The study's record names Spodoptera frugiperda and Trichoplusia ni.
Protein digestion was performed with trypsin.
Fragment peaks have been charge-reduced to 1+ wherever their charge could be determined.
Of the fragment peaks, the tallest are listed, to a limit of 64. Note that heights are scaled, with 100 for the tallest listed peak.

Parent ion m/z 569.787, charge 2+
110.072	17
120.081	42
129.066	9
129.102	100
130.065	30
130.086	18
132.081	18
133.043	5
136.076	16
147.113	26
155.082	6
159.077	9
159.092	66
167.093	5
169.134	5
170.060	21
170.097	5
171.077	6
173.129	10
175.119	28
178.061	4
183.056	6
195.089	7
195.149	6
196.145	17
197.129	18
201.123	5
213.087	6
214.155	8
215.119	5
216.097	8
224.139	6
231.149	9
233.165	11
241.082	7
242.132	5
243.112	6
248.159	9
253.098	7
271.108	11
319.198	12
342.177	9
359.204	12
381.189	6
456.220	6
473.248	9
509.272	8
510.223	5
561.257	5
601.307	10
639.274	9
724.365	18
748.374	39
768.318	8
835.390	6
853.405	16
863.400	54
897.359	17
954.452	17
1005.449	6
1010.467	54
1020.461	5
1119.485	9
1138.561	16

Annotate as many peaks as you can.
imm(F) (120.081), y(1) (175.119), y(3)-NH3 (342.177), y(3) (359.204), y(4)-NH3 (456.220), y(4) (473.248), y(5) (601.307), y(6) (748.374), y(7) (863.400), y(8) (1010.467), prec (1138.561)

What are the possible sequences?
1) KFDFQNPSR, confident, 99%

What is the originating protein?
SWI/SNF complex subunit SMARCC2 isoform X2 (LOC118278285, A0A9R0DHT9, Spodoptera frugiperda), residues 110 to 118.

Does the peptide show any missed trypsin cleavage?
The missed-cleavage count is 1, with no cut after K1.